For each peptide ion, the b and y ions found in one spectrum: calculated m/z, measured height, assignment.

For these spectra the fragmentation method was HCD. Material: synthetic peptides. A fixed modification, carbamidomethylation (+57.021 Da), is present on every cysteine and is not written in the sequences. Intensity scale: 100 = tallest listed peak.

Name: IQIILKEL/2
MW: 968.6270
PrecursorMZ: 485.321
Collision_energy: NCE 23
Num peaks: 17
132.102 5 y(1)
242.150 100 b(2)
261.145 3 y(2)
308.207 1 y(5)^2
355.234 21 b(3)
364.749 1 y(6)^2
389.239 17 y(3)
419.773 20 b(7)^2
428.779 8 y(7)^2
468.318 8 b(4)
502.324 19 y(4)
581.402 4 b(5)
615.408 32 y(5)
709.497 1 b(6)
728.492 97 y(6)
838.540 6 b(7)
856.550 8 y(7)

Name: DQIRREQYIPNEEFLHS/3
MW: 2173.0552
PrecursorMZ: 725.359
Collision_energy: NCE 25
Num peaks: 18
106.050 1 y(1)
243.109 61 y(2)
356.193 9 y(3)
399.714 4 b(6)^2
463.744 1 b(7)^2
486.725 4 y(8)^2
503.261 4 y(4)
543.267 1 y(9)^2
545.275 2 b(8)^2
601.817 11 b(9)^2
632.304 2 y(5)
650.344 1 b(10)^2
707.365 8 b(11)^2
771.887 10 b(12)^2
836.408 29 b(13)^2
909.942 36 b(14)^2
966.484 100 b(15)^2
972.442 6 y(8)

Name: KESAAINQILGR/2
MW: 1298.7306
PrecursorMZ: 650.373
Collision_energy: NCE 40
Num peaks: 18
175.119 44 y(1)
232.140 29 y(2)
258.145 27 b(2)
345.177 8 b(3)
345.224 27 y(3)
357.693 1 b(7)^2
416.214 6 b(4)
458.309 20 y(4)
487.251 9 b(5)
586.367 16 y(5)
600.335 4 b(6)
700.410 57 y(6)
813.494 43 y(7)
842.437 2 b(8)
884.531 47 y(8)
955.568 31 y(9)
1042.600 100 y(10)
1171.643 51 y(11)

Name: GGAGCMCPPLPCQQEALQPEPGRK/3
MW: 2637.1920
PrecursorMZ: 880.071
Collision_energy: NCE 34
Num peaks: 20
147.113 4 y(1)
186.087 11 b(3)
243.109 11 b(4)
457.288 77 y(4)
534.180 8 b(6)
586.331 7 y(5)
683.383 100 y(6)
694.211 6 b(7)
811.442 24 y(7)
819.407 24 y(14)^2
875.949 3 y(15)^2
924.526 20 y(8)
973.002 62 y(17)^2
995.563 19 y(9)
1001.400 12 b(10)
1118.537 7 y(19)^2
1124.606 12 y(10)
1252.664 11 y(11)
1380.723 5 y(12)
1637.806 23 y(14)

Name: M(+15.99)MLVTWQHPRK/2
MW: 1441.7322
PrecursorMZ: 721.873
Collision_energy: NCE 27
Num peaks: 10
279.083 56 b(2)
392.167 53 b(3)
400.267 51 y(3)
491.236 20 b(4)
537.326 22 y(4)
582.835 21 y(9)^2
851.464 22 y(6)
952.511 100 y(7)
1051.580 47 y(8)
1164.664 22 y(9)

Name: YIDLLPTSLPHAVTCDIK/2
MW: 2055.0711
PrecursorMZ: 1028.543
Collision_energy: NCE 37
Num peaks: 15
147.113 7 y(1)
260.197 8 y(2)
277.155 29 b(2)
392.182 100 b(3)
505.266 14 b(4)
520.763 3 y(9)^2
535.254 4 y(4)
636.302 13 y(5)
719.872 3 y(13)^2
735.371 11 y(6)
806.408 12 y(7)
943.467 7 y(8)
1040.519 35 y(9)
1153.603 5 y(10)
1438.736 21 y(13)

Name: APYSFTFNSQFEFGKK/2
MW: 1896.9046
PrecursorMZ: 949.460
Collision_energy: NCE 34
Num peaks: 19
147.113 30 y(1)
169.097 100 b(2)
275.208 14 y(2)
332.160 32 b(3)
332.229 38 y(3)
419.193 37 b(4)
479.298 71 y(4)
608.340 30 y(5)
667.309 7 b(6)
755.409 32 y(6)
883.467 18 y(7)
913.941 8 y(15)^2
970.499 32 y(8)
1084.542 35 y(9)
1231.611 47 y(10)
1332.658 65 y(11)
1479.727 27 y(12)
1566.759 38 y(13)
1729.822 12 y(14)

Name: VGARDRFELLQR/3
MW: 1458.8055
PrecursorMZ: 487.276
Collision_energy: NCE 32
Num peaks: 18
157.097 8 b(2)
175.119 82 y(1)
303.178 9 y(2)
328.185 46 b(6)^2
384.235 12 b(4)
416.262 44 y(3)
466.241 54 b(8)^2
481.283 100 y(7)^2
499.262 29 b(5)
522.783 47 b(9)^2
529.346 54 y(4)
538.796 22 y(8)^2
579.325 87 b(10)^2
643.354 85 b(11)^2
652.365 56 y(10)^2
658.388 20 y(5)
680.876 9 y(11)^2
805.457 40 y(6)

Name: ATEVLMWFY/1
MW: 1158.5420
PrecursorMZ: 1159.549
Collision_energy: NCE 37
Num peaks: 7
173.092 31 b(2)
182.081 3 y(1)
302.135 100 b(3)
329.150 12 y(2)
401.203 65 b(4)
514.287 13 b(5)
831.407 2 b(7)

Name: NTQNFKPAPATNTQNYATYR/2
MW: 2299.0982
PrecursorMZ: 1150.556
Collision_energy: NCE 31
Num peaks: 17
175.119 5 y(1)
216.098 5 b(2)
344.156 10 b(3)
458.199 17 b(4)
605.268 27 b(5)
830.416 4 b(7)
848.426 11 y(15)^2
901.453 3 b(8)
915.432 3 y(7)
921.960 4 y(16)^2
1016.480 3 y(8)
1043.011 3 y(18)^2
1093.535 3 y(19)^2
1399.660 24 y(12)
1470.697 3 y(13)
1567.750 100 y(14)
1695.845 9 y(15)

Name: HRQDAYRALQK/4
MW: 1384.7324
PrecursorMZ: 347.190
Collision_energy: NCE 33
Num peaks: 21
147.113 16 y(1)
147.587 16 b(2)^2
211.617 14 b(3)^2
269.130 100 b(4)^2
275.171 2 y(2)
294.167 18 b(2)
304.649 18 b(5)^2
309.823 81 b(7)^3
333.502 26 b(8)^3
371.197 9 b(9)^3
386.180 9 b(6)^2
389.732 3 y(6)^2
413.883 6 b(10)^3
422.226 4 b(3)
425.251 3 y(7)^2
464.231 74 b(7)^2
499.749 33 b(8)^2
537.253 20 b(4)
556.291 21 b(9)^2
608.290 14 b(5)
771.353 7 b(6)

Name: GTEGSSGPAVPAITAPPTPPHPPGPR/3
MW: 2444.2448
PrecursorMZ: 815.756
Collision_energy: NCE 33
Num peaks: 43
159.076 6 b(2)
175.119 2 y(1)
262.153 2 y(5)^2
272.172 1 y(2)
288.119 3 b(3)
330.682 4 y(6)^2
345.140 3 b(4)
379.209 2 y(7)^2
427.735 22 y(8)^2
432.173 3 b(5)
478.259 2 y(9)^2
519.205 1 b(6)
523.299 24 y(5)
526.785 4 y(10)^2
575.312 100 y(11)^2
576.226 1 b(7)
610.830 3 y(12)^2
660.358 2 y(6)
661.354 2 y(13)^2
717.896 1 y(14)^2
744.316 2 b(9)
753.415 1 y(15)^2
757.410 5 y(7)
801.941 18 y(16)^2
843.384 10 b(10)
851.475 2 y(17)^2
854.463 23 y(8)
935.520 3 y(19)^2
940.437 1 b(11)
955.511 4 y(9)
964.031 2 y(20)^2
1007.547 1 y(21)^2
1011.474 4 b(12)
1052.564 22 y(10)
1079.574 2 y(23)^2
1124.558 1 b(13)
1149.616 68 y(11)
1220.653 9 y(12)
1296.643 1 b(15)
1321.701 11 y(13)
1434.785 2 y(14)
1505.822 1 y(15)
1602.875 14 y(16)

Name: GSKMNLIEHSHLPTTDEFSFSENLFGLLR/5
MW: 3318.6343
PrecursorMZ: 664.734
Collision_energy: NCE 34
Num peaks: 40
145.061 1 b(2)
175.119 16 y(1)
273.156 2 b(3)
288.203 9 y(2)
303.192 5 y(5)^2
316.165 1 b(6)^2
401.287 7 y(3)
404.196 3 b(4)
458.309 83 y(4)
482.250 1 b(13)^3
505.758 1 b(9)^2
515.933 2 b(14)^3
518.239 2 b(5)
549.274 1 b(10)^2
587.958 15 b(16)^3
605.377 100 y(5)
617.803 10 b(11)^2
630.972 16 b(17)^3
674.346 21 b(12)^2
679.995 4 b(18)^3
709.005 5 b(19)^3
718.461 15 y(6)
722.872 1 b(13)^2
744.407 3 b(7)
773.396 3 b(14)^2
823.920 2 b(15)^2
832.504 17 y(7)
881.433 13 b(16)^2
945.954 25 b(17)^2
961.547 6 y(8)
1010.509 3 b(9)
1011.487 2 b(27)^3
1019.489 8 b(18)^2
1048.579 6 y(9)
1063.005 7 b(19)^2
1097.541 2 b(10)
1136.539 3 b(20)^2
1234.600 2 b(11)
1244.576 1 b(22)^2
1347.684 7 b(12)

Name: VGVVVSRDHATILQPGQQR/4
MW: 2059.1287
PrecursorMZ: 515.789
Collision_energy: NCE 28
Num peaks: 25
157.097 2 b(2)
175.119 2 y(1)
256.166 3 b(3)
293.159 39 y(5)^2
303.178 3 y(2)
355.234 2 b(4)
374.540 2 b(11)^3
412.235 1 b(12)^3
431.236 5 y(3)
449.930 1 b(13)^3
475.264 2 b(9)^2
488.258 14 y(4)
492.616 2 b(14)^3
507.274 4 y(13)^3
510.783 5 b(10)^2
561.307 34 b(11)^2
585.310 100 y(5)
602.331 2 y(16)^3
617.849 46 b(12)^2
624.844 1 y(11)^2
654.361 1 y(18)^3
674.391 42 b(13)^2
713.369 2 y(6)
738.420 11 b(14)^2
949.521 1 b(9)